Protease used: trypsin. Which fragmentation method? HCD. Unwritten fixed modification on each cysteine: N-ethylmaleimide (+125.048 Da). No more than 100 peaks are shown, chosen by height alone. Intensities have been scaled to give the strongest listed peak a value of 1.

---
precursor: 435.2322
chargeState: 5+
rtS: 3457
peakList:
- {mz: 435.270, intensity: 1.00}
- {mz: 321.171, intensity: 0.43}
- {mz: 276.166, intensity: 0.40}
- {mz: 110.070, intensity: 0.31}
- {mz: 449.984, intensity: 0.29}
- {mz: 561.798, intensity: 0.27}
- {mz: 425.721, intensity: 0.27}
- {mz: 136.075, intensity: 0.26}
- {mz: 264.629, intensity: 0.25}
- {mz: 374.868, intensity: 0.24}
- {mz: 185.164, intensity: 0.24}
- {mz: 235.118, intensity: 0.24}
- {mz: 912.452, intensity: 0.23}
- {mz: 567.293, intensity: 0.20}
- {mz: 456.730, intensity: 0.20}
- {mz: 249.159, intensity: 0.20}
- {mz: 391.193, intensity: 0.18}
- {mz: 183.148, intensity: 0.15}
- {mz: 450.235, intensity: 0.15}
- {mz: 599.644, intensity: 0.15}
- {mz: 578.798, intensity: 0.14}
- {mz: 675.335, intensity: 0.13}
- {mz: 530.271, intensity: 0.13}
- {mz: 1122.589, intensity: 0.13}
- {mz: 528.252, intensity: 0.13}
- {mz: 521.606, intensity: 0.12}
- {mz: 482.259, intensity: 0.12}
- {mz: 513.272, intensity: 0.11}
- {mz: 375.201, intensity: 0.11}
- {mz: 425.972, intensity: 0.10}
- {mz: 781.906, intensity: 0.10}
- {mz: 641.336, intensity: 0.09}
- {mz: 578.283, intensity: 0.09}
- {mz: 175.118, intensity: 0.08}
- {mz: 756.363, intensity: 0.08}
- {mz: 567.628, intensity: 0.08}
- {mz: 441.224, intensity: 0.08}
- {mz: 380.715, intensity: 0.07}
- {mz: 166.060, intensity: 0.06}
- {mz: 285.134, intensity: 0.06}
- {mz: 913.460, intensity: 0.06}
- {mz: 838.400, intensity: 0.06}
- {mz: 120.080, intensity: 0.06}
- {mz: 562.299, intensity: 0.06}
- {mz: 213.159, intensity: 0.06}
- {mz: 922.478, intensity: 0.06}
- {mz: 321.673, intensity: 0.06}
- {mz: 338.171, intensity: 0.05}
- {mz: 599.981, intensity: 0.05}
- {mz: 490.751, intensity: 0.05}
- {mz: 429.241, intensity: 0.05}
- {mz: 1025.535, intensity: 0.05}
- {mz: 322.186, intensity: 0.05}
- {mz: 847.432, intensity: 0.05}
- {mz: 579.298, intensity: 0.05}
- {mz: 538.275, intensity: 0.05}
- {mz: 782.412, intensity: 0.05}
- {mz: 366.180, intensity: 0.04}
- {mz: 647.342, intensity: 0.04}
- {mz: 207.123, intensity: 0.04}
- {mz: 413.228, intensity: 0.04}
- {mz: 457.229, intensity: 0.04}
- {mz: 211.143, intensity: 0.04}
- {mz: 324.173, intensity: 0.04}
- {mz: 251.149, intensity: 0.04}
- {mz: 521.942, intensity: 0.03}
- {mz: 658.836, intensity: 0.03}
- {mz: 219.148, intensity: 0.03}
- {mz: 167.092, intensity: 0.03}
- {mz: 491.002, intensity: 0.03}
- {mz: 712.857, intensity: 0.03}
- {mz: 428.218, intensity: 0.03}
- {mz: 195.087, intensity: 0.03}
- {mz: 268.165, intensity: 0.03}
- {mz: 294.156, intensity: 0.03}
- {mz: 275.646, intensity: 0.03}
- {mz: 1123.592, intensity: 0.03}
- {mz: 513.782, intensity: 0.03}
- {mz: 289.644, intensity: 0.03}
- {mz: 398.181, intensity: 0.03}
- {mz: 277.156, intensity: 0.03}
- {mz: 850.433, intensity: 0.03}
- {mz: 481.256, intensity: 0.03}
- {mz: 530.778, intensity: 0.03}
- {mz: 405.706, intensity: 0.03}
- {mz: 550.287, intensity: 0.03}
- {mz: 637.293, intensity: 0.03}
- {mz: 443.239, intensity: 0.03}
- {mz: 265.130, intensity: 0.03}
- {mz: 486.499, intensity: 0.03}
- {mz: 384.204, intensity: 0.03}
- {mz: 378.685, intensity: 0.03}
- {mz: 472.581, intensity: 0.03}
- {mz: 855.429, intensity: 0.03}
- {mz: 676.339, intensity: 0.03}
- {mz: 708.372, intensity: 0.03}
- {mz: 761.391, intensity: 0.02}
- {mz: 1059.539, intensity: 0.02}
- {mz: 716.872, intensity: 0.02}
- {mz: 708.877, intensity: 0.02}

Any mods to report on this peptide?
Modifications to report: none.

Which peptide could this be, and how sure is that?
VLYPHFVGHPIGVDLHDTR, probability 99%

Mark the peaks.
ion	m/z
immonium H	110.070
immonium F	120.080
immonium Y	136.075
internal GH-CO	167.092
y1	175.118
internal PI-CO	183.148
a2	185.164
internal GH	195.087
internal PH-CO	207.123
internal PI	211.143
b2	213.159
internal PH	235.118
internal LY-CO	249.159
internal LH	251.149
y4++	264.629
y4++ iso1	265.130
internal PIG	268.165
y2	276.166
internal LY	277.156
internal HF	285.134
internal VGH	294.156
y5++	321.171
y5++ iso1	321.673
internal DLH	366.180
y10+++	374.868
y10+++ iso1	375.201
y6++	378.685
internal HFV	384.204
y3	391.193
internal YPH	398.181
y7++	428.218
internal HFVG	441.224
y8++	456.730
y8++ iso1	457.229
y13+++	472.581
internal PHFV	481.256
internal PIGVD	482.259
y9++	513.272
y14+++	521.606
y14+++ iso1	521.942
y4	528.252
internal PHFVG	538.275
y10++	561.798
y10++ iso1	562.299
y15+++	567.293
y15+++ iso1	567.628
y16+++	599.644
y16+++ iso1	599.981
y5	641.336
y12++	658.836
internal PHFVGH	675.335
internal PHFVGH iso1	676.339
y13++	708.372
y13++ iso1	708.877
y6	756.363
y14++	781.906
y14++ iso1	782.412
y7-NH3	838.400
y15++	850.433
y7	855.429
y8	912.452
y8 iso1	913.460
y9	1025.535
y10	1122.589
y10 iso1	1123.592